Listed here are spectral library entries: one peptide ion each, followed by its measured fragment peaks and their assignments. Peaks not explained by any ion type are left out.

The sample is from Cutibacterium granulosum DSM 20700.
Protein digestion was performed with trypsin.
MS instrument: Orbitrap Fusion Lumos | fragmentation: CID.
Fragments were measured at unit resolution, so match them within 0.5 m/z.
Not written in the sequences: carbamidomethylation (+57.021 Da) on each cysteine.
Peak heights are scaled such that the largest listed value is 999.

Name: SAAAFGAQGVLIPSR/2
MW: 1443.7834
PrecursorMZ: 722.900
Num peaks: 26
283.22 25 b4-H2O
341.23 37 y3-H2O
359.21 999 y3
360.17 166 y3+i
472.34 360 y4
473.34 115 y4+i
576.35 50 b7
585.40 133 y5
686.36 24 b8-H2O
704.43 62 b8
705.36 36 b8+i
741.53 96 y7
742.35 36 y7+i
842.43 33 b10-H2O
860.45 100 b10
861.62 64 b10+i
869.57 53 y8
955.55 53 b11-H2O
956.45 37 b11-H2O+i
973.60 175 b11
997.70 83 y10
998.64 48 y10+i
1068.74 89 b12-H2O
1086.69 629 b12
1087.67 487 b12+i
1270.66 26 b14
Confidence: near certain, 99%

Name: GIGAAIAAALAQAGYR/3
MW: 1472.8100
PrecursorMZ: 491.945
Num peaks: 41
143.08 86 a2
171.11 153 b2
200.13 47 a3
297.64 46 y5^2
299.15 83 b4
333.30 79 y6^2
338.17 276 y2
348.84 70 b9^2
370.21 127 b5
389.91 83 y7^2
395.24 799 y3
396.24 163 y3+i
405.36 206 b10^2
425.33 84 y8^2
440.95 304 b11^2
455.34 101 a6
460.83 47 y9^2
466.27 505 y4
467.29 116 y4+i
483.33 318 b6
484.32 57 b6+i
504.94 192 b12^2
526.38 250 a7
540.50 596 b13^2
553.01 118 y11^2
554.30 145 b7
569.03 204 b14^2
588.47 140 y12^2
594.35 729 y5
595.35 184 y5+i
625.39 134 b8
652.59 999 y14^2
665.37 552 y6
666.36 123 y6+i
696.44 297 b9
697.38 92 b9+i
778.45 101 y7
809.55 224 b10
810.54 87 b10+i
880.60 81 b11
1008.68 68 b12
Confidence: near certain, 99%

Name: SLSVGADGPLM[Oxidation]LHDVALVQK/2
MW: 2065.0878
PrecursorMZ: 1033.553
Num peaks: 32
374.23 114 y3
487.33 214 y4 or a6
558.37 230 y5
612.34 189 b7-H2O
630.40 184 b7
657.42 225 y6
719.03 354 y13^2
772.51 273 y7
776.48 100 y14^2
840.48 138 y16^2
847.31 94 b17^2
909.62 400 y8
910.55 104 y8+i
933.59 202 y18^2
1022.76 282 y9
1023.85 177 y9+i
1024.80 322 p-H2O^2
1294.80 94 b13
1379.93 299 y12
1409.79 174 b14
1436.90 999 y13
1437.93 398 y13+i
1508.83 227 b15
1509.72 102 b15+i
1552.00 174 y14
1579.87 193 b16
1680.08 115 y16
1681.01 112 y16+i
1692.96 179 b17
1694.08 111 b17+i
1791.98 352 b18
1793.09 290 b18+i
Confidence: near certain, 99%

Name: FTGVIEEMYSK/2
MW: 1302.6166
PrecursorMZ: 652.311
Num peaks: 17
221.19 161 a2
249.08 227 b2
288.09 306 b3-H2O
397.30 169 y3
405.24 380 b4
406.17 124 b4+i
490.31 151 a5
518.42 140 b5
528.31 147 y4
643.56 593 p-H2O^2
657.29 163 y5
786.39 582 y6
787.38 173 y6+i
899.53 999 y7
900.53 404 y7+i
1055.57 493 y9
1056.53 267 y9+i
Confidence: very likely, 90%

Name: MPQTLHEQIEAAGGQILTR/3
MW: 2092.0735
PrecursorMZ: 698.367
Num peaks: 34
276.19 136 y2
389.23 141 y3
390.20 41 y3+i
483.29 63 b8^2
499.34 27 y10-H2O^2
502.33 83 y4
503.31 36 y4+i
540.13 84 b9^2 or y15-H2O^3
604.45 144 b10^2
630.43 130 y5
639.98 413 b11^2
666.59 110 b12-H2O^2
675.53 310 b12^2
680.43 47 a6
687.47 270 y6
688.40 109 y6+i
708.30 22 b6
727.41 30 y7-NH3
744.47 999 y7
745.45 396 y7+i
796.60 90 b15^2
815.54 356 y8
816.52 152 y8+i
886.62 157 y9
909.70 146 b17^2
947.48 26 b8-H2O
965.49 44 b8
981.69 32 y18^2
1015.58 105 y10
1016.51 71 y10+i
1078.55 53 b9
1207.64 65 b10
1208.60 42 b10+i
1278.70 24 b11
Confidence: near certain, 99%

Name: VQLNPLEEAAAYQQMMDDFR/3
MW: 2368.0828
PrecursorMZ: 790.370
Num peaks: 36
322.18 581 y2
437.28 336 y3
455.28 180 b4
533.55 365 b10^2
552.30 999 y4
553.29 212 y4+i
617.43 257 y9^2
650.39 185 b12^2
652.93 151 y10^2
665.39 739 b6
666.42 342 b6+i
683.34 897 y5
684.40 405 y5+i
778.76 379 b14^2
779.48 165 y13-H2O^2
794.41 288 b7
814.44 728 y6
815.36 390 y6+i
843.99 679 b15^2
852.96 156 y14^2
909.27 180 y15^2 or b16^2
923.50 185 b8
924.43 270 y7-H2O
942.49 460 y7
976.50 168 b9-H2O
994.64 264 b9
1065.65 559 b10
1066.60 404 b10+i
1070.51 474 y8
1136.69 611 b11
1137.62 435 b11+i
1233.52 292 y9
1234.65 256 y9+i
1299.69 397 b12
1300.83 310 b12+i
1427.77 165 b13
Confidence: near certain, 99%